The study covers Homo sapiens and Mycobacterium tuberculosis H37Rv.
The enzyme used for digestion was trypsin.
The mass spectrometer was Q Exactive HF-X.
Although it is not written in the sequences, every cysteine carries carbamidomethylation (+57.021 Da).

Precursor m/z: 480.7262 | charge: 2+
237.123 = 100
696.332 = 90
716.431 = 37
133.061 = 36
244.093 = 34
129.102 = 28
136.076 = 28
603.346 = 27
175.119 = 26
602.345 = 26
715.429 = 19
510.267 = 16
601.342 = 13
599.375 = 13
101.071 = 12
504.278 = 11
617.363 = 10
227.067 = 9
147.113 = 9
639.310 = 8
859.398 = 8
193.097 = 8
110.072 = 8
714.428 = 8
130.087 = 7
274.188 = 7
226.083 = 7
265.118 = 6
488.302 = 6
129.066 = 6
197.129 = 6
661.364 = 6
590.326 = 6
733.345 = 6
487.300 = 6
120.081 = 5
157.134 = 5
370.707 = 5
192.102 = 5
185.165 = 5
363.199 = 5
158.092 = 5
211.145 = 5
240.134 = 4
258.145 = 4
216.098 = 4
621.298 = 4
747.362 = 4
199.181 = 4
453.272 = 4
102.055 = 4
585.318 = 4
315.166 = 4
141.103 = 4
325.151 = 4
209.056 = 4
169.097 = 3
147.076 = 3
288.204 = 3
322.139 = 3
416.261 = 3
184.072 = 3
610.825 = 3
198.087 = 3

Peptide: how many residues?
8 residues long.

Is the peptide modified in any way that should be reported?
No, nothing to report.

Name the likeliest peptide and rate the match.
TYGEFSTR
Estimated confidence: 0.99
Other candidates: n/a

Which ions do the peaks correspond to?
175.119,y(1)
363.199,y(3)
510.267,y(4)
639.310,y(5)
696.332,y(6)
859.398,y(7)
265.118,b(2)
322.139,b(3)
158.092,y(1)-NH3
621.298,y(5)-H2O
237.123,a(2)
102.055,immonium E
120.081,immonium F
136.076,immonium Y
Further peaks fit a co-eluting peptide: DQINAQLR [z=2] - b(2) 244.093, y(2) 288.204, y(3) 416.261, y(4) 487.300, y(5) 601.342, y(6) 714.428